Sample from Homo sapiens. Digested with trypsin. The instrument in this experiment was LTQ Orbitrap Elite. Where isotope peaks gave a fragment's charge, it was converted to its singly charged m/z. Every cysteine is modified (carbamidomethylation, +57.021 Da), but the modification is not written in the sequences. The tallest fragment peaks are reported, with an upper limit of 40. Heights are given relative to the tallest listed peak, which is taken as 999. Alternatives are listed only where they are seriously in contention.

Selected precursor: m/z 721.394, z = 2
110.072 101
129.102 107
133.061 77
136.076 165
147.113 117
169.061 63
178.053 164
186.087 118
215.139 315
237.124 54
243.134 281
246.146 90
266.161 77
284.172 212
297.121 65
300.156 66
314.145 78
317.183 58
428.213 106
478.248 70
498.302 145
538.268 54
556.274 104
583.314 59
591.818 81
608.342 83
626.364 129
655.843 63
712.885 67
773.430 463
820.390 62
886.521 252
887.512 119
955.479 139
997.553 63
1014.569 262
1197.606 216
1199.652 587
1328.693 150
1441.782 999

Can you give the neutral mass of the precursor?
1440.773 Da, the result of (m/z minus 1.00728) times 2.

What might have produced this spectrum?
#1 LEGQQLFQTIHK | firm

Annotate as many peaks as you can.
1441.782 -> parent; 1199.652 -> y10; 773.430 -> y6; 215.139 -> a2; 243.134 -> b2; 1014.569 -> y8; 886.521 -> y7; 284.172 -> y2; 1328.693 -> y11; 498.302 -> y4; 626.364 -> y5; 186.087 -> internal GQ; 147.113 -> y1; 129.102 -> y1-18; 428.213 -> b4; 556.274 -> b5; 110.072 -> imm H; 608.342 -> y5-18; 591.818 -> y10-17^2+; 314.145 -> internal GQQ; 266.161 -> y2-18; 712.885 -> parent-17^2+; 300.156 -> b3; 997.553 -> y8-17; 655.843 -> y11-18^2+; 538.268 -> b5-18